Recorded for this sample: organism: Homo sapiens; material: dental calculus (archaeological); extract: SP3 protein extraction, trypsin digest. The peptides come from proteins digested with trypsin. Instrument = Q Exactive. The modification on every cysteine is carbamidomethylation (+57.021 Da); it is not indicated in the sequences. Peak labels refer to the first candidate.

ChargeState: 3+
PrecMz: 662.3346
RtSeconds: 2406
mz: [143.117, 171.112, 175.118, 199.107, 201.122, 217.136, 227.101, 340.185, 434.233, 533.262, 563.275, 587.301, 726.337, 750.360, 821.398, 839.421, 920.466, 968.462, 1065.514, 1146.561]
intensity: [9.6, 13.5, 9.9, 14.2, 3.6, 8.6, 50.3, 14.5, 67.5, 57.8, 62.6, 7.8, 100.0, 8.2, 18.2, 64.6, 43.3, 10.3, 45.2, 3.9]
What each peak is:
m/z 726.34: y6
m/z 434.23: y4
m/z 839.42: y7
m/z 563.28: y5
m/z 533.26: y9(2+)
m/z 227.10: int. PE
m/z 1065.51: y9
m/z 920.47: b8
m/z 821.40: b7
m/z 340.19: int. PEL
m/z 199.11: int. PE-CO
m/z 171.11: b2
m/z 968.46: y8
m/z 175.12: y1
m/z 143.12: a2
m/z 1146.56: b10
Best match: VAYTKEEVPELYESATR
How sure: 99%
Calculated monoisotopic mass: 1983.9789 Da
Error: +1.5 ppm
Neutral mass: 1983.982 Da
Residues the ladder does not order: V1-A2, Y3-E7, S14-T16